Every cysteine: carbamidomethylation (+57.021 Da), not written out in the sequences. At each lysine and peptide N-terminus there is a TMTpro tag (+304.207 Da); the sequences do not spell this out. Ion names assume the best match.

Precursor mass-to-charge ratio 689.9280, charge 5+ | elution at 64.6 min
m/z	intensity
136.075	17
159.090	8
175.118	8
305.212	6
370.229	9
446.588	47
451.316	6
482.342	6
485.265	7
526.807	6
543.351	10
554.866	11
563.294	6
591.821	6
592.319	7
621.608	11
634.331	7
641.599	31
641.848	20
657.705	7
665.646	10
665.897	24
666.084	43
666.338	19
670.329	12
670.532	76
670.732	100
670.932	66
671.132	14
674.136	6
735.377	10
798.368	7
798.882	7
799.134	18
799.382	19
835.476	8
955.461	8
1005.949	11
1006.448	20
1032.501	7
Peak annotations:
175.118 y1 +R
526.807 y7^2
446.588 y9^3 +ER
563.294 b2 +EE
634.331 b3 +A
735.377 b4 +T
955.461 b6 +YG
1005.949 b15-H3PO4^2
670.329 parent-H3PO4^5
136.075 Y immonium
159.090 W immonium
305.212 intact tag
1006.448 b15-H3PO4^2 iso1
Proposed sequence: EEATYGVWAERDS[Phospho]DDERPSFGGKR [0.70]; or EEATY[Phospho]GVWAERDSDDERPSFGGKR [0.10]; or EEATYGVWAERDSDDERPS[Phospho]FGGKR [0.05]
Too few site-determining ions to place the modification firmly.
Measured neutral mass: 3444.604 Da

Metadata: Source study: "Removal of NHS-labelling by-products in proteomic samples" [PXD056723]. Species listed for the study: Homo sapiens and Bos taurus. Sample conditions: strain: Expi293; material: cell line tryptic peptides; treatment: pooled quench conditions; extract: phosphopeptide enriched (Zr IMAC); pooled channels: Tris, hydroxylamine, methylamine quench. Digestion: trypsin. Instrument: Orbitrap Ascend (fragmentation by HCD).